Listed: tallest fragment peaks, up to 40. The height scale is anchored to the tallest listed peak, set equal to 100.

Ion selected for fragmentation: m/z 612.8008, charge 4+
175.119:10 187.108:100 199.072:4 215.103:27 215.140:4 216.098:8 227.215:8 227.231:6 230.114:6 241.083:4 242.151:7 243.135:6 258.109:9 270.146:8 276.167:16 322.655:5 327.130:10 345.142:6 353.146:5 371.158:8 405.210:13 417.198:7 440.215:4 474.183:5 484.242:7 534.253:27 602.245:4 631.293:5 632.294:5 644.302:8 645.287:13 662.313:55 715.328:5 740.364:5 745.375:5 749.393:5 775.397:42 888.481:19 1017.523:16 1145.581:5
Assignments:
- y_1, 175.119
- y_2, 276.167
- y_3, 405.210
- y_4, 534.253
- y_5, 662.313
- y_6, 775.397
- y_7, 888.481
- y_8, 1017.523
- y_9, 1145.581
- b_2, 215.103
- b_6, 631.293
- y_5-H2O, 644.302
- y_5-NH3, 645.287
- y_5-H2O 2+, 322.655
- b_4-H2O, 371.158
- b_5-H2O, 484.242
- a_2, 187.108
- internal-LE-CO, 215.140
- internal-SQ, 216.098
- internal-TQ, 230.114
- internal-QL, 242.151
- internal-LE, 243.135
- internal-QE, 258.109
- internal-ESQ-H2O, 327.130
- internal-ESQ, 345.142
- internal-SSLE, 417.198
- internal-DTQE, 474.183
Suggested sequence: DVSSLESQLQDTQELLQEETR
Est. probability: 99%
Chemical formula: C100H166N28O43 | Precursor error: +3.2 ppm | Explained intensity: 87% | Bond coverage: 11 of 20 | Source protein: Myosin-10 isoform X1 (myh10, A0A8M3BA62) | Position in protein: 1350-1370 | Order not fixed by the main ion series: D1-V2, S3-E6, S7-T12

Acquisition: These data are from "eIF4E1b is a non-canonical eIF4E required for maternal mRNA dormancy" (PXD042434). Sample organism: Danio rerio. Protease used: trypsin. Dissociation method: HCD.